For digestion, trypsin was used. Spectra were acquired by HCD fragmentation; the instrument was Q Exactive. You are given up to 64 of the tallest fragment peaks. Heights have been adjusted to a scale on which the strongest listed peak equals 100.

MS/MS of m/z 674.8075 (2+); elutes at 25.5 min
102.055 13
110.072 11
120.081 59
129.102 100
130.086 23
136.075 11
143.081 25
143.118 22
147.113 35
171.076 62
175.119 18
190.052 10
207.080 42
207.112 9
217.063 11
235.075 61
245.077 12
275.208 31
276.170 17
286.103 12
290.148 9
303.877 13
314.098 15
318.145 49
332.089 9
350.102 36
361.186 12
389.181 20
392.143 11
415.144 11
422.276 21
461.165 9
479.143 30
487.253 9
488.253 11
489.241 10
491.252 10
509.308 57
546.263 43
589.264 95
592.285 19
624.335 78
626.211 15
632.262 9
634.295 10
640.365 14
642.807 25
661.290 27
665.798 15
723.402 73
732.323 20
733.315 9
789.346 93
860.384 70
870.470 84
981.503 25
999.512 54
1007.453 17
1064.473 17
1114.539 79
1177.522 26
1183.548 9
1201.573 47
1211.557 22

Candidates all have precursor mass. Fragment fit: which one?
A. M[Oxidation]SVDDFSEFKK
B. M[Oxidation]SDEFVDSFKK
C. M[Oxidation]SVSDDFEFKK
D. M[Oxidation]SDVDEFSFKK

Option B.

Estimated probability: 99%
Fragment ions:
129.10 → y1-H2O
870.47 → y7
1114.54 → y9
624.34 → y5
723.40 → y6
171.08 → b2-CH4SO
235.08 → b2
120.08 → Imm-F
509.31 → y4
999.51 → y8
1201.57 → y10
207.08 → a2
350.10 → b3
147.11 → y1
275.21 → y2
479.14 → b4
981.50 → y8-H2O
642.81 → precursor-CH4SO++
130.09 → y1-NH3
422.28 → y3
592.29 → y10-H2O++
276.17 → internal FK
626.21 → b5
665.80 → precursor-H2O++
102.06 → Imm-E
245.08 → internal DE
286.10 → b3-CH4SO
415.14 → b4-CH4SO
217.06 → b2-H2O
392.14 → internal DEF
491.25 → y8-H2O++
332.09 → b3-H2O